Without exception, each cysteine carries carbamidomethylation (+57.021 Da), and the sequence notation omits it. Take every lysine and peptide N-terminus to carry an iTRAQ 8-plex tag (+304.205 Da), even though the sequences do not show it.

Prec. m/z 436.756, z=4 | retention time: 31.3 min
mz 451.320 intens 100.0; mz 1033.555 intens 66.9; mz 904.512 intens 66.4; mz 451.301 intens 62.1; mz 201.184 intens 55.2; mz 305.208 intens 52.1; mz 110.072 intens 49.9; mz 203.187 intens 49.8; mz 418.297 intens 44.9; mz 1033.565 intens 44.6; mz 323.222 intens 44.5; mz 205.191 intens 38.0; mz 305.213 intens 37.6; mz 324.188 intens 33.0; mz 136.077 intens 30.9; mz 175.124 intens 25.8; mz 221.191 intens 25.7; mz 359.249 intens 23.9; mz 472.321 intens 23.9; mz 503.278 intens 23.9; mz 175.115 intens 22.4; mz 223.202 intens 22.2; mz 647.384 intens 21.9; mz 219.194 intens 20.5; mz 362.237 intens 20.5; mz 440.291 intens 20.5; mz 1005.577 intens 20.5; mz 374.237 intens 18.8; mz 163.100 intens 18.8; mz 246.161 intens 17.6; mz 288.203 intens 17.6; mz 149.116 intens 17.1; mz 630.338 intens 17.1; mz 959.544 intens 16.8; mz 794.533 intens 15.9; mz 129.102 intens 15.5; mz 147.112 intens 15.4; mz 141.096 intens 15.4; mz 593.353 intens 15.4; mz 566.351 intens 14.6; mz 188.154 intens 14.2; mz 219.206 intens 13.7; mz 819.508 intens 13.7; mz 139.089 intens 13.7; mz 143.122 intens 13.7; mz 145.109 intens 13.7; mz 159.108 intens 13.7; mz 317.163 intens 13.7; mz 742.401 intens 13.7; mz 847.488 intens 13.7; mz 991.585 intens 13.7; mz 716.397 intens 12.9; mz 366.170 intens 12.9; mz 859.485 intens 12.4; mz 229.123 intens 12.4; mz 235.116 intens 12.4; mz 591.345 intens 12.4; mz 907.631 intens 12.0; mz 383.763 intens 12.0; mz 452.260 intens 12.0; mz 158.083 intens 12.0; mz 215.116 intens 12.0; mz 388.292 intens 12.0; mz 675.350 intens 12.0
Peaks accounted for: 451.320 [y1] | 647.384 [b3] | 324.188 [b3^2] | 847.488 [b5] | 904.512 [b6] | 1033.555 [b7] | 716.397 [b4-18] | 305.213 [tag ion]
Peptide call: RADSLGEFIK (95%)
Calculated monoisotopic mass: 1743.0140 Da
Stretches of unproven order: R1-D3, S4-L5, F8-I9

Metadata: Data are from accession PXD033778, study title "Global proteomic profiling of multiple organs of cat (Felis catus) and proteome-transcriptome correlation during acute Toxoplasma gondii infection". organism=Felis catus. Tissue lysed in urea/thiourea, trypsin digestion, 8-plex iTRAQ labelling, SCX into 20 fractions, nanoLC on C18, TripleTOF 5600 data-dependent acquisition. Sample details: time: 7 days post-infection. Enzyme: trypsin. The peptides were measured on TripleTOF 5600.